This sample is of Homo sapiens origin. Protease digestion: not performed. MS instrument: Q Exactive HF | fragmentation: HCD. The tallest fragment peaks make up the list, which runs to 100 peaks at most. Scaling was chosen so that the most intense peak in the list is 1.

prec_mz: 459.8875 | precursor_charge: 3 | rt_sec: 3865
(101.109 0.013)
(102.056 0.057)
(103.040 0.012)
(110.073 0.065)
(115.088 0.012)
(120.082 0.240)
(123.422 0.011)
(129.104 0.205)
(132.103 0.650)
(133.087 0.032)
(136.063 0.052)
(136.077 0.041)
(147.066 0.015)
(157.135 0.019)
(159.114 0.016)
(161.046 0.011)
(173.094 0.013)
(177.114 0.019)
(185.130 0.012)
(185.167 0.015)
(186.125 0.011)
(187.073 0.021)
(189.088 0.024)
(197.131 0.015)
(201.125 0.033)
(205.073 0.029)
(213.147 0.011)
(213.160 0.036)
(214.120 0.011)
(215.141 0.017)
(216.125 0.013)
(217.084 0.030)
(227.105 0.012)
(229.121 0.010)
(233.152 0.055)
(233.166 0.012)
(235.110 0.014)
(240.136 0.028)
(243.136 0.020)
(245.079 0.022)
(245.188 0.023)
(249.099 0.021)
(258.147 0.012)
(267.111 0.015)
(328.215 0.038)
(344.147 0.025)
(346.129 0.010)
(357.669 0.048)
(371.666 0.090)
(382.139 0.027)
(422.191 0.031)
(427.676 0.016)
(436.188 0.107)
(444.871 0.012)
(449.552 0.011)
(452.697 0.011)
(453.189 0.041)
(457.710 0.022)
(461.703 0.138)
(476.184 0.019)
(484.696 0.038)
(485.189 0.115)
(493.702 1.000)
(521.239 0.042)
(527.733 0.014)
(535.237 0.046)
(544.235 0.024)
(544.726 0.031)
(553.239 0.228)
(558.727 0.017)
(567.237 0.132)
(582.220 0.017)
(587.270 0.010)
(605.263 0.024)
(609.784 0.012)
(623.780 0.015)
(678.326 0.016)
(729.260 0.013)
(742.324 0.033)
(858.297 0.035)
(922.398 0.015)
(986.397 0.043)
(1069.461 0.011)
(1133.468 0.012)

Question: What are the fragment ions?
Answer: y1 (132.103), y2 (245.188), b2 (258.147), b5 (605.263), b6 (742.324), b6++ (371.666), b7++ (436.188), b8 (986.397), b8++ (493.702), b9 (1133.468), b9++ (567.237), b10++ (623.780), b2-H2O (240.136), b6-CH4SO (678.326), b7-NH3++ (427.676), b8-CH4SO (922.398), b8-H2O++ (484.696), b8-NH3++ (485.189), b9-CH4SO (1069.461), b9-NH3++ (558.727), a1 (101.109), int(ED-CO) (217.084), int(ED) (245.079), int(EH-H2O) (249.099), int(EH) (267.111), int(HED) (382.139), Imm-E (102.056), Imm-H (110.073), Imm-F (120.082)

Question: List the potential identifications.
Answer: KEM[Oxidation]AEHEDFLL (0.99)

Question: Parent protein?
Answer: E3 ubiquitin-protein ligase RNF216 (RNF216, Q9NWF9), residues 487 to 497.

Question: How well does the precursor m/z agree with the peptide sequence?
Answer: That is an error of +9.0 ppm, since the calculated m/z is 459.8833.

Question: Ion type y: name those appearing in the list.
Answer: y1 and y2.

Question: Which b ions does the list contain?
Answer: b2, b5, b6, b7, b8, b9 and b10.